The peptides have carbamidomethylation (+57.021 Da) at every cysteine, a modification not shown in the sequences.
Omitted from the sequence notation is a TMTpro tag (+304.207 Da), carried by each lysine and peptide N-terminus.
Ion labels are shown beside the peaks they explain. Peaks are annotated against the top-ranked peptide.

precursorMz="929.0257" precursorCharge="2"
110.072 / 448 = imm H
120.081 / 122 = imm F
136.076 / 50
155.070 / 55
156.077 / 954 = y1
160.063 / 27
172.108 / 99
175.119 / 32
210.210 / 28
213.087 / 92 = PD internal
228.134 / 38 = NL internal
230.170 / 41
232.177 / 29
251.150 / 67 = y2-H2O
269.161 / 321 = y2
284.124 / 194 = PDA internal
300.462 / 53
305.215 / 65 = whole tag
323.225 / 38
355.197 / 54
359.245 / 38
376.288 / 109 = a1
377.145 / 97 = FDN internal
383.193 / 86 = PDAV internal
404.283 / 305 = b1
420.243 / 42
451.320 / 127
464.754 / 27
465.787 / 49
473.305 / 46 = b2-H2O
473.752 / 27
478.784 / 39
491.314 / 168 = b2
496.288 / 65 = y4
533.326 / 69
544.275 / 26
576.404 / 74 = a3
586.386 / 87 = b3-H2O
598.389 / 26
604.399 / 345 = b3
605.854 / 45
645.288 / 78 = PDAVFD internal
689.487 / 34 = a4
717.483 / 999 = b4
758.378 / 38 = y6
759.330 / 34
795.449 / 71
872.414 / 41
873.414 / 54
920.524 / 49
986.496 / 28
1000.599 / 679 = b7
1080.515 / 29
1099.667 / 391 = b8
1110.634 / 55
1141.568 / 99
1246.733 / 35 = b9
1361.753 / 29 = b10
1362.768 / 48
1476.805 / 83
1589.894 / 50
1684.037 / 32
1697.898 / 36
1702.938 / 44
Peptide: VSILPDAVFDNLLH [0.99]
Elemental formula: C80[13C]7H138N18[15N]2O24
Calculated monoisotopic mass: 1856.0368 Da
Error: +0.0 ppm
Backbone bonds with an ion: 10 of 13
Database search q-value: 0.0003
Protein's organism: Python bivittatus
Observed mass: 1856.037 Da

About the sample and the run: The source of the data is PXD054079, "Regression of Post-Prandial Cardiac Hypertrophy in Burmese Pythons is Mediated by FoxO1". The sample material stems from Python bivittatus. Sample details: material: heart ventricle tissue; mixed: pooled feeding timepoints (TMT multiplex). Proteolytic enzyme: trypsin. MS instrument: Q Exactive HF-X. Where isotope peaks gave a fragment's charge, it was converted to its singly charged m/z.